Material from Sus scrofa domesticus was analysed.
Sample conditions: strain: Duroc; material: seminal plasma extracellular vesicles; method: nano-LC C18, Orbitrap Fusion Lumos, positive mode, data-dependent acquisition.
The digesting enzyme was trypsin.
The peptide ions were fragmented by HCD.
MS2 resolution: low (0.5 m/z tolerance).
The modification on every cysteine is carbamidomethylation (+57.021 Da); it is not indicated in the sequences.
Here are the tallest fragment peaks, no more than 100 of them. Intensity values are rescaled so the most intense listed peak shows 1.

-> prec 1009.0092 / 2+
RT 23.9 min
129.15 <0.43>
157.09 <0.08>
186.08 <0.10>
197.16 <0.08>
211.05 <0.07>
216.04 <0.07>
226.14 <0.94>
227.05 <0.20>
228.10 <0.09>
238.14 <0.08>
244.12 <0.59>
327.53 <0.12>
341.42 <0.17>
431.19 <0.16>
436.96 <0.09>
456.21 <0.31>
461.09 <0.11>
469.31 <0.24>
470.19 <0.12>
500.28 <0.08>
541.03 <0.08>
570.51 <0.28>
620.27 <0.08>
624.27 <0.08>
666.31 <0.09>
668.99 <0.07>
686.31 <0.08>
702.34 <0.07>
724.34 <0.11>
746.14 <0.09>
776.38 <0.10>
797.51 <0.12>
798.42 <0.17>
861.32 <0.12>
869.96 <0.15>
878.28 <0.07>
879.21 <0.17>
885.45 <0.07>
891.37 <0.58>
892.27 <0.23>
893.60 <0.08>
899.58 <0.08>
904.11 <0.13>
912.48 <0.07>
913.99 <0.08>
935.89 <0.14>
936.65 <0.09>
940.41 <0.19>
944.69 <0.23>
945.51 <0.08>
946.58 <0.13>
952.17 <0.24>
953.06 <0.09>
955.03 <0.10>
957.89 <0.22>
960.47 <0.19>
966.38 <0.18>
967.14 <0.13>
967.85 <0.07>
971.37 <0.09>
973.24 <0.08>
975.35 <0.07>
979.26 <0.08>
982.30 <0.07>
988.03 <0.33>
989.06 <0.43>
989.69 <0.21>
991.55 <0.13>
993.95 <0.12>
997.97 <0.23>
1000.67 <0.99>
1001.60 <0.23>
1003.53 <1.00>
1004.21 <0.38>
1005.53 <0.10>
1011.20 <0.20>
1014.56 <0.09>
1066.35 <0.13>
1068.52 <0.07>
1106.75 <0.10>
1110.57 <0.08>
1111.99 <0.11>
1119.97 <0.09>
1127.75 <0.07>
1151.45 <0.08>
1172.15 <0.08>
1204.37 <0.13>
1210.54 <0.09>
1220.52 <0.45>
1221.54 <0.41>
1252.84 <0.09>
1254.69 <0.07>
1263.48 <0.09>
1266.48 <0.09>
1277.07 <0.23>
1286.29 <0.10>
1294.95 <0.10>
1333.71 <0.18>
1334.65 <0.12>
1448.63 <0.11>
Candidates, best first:
1. GRSESQMDITDINTPKPK 99%
Mods: none
Monoisotopic mass: 2015.9946 Da
Share of listed intensity explained: 28%
Bond coverage: 7 of 17
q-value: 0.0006
Observed mass: 2016.004 Da
Order taken from the database: G1-M7, I9-T10, N13-T14, P15-K16, P17-K18
Fragment annotation: 244.12 [y2], 469.31 [y4], 797.51 [y7], 912.48 [y8], 776.38 [b7], 891.37 [b8], 1220.52 [b11], 1333.71 [b12], 129.15 [y1-H2O], 226.14 [y2-H2O], 893.60 [y16-H2O 2+], 197.16 [b2-NH3], 500.28 [b5-NH3], 186.08 [a2], 892.27 [b8 iso1], 1221.54 [b11 iso1], 1334.65 [b12 iso1]